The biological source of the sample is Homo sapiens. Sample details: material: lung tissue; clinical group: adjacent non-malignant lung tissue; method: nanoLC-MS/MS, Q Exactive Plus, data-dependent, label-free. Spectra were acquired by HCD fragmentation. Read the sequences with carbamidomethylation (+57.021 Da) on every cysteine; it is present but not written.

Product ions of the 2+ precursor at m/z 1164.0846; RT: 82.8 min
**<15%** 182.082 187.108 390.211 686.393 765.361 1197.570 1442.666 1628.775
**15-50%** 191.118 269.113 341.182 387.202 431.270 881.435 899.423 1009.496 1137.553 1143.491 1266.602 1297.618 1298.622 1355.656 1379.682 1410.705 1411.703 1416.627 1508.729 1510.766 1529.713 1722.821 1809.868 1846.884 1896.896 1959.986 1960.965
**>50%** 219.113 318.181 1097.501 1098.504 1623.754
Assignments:
  182.082 y1
  187.108 internal-SV
  191.118 a2
  219.113 b2
  269.113 y2
  318.181 b3
  431.270 b4
  686.393 b7-H2O
  881.435 y7
  1009.496 y8
  1137.553 y9
  1266.602 y10
  1379.682 y11
  1508.729 y12
  1623.754 y13
  1722.821 y14
  1809.868 y15
  1846.884 b16
  1896.896 y16
  1959.986 b17
Plausible peptides: {"AFVLSSVDELEQQRDEIVSY": "highly likely"}
Modified residues: none; Elemental formula: C102H159N25O37; Calculated monoisotopic mass: 2326.1329 Da; Precursor error: +9.4 ppm; Bond coverage: 16 of 19; From protein: von Willebrand factor (VWF, P04275); Position in protein: 1437-1456; Organism: Homo sapiens; Measured neutral mass: 2326.155 Da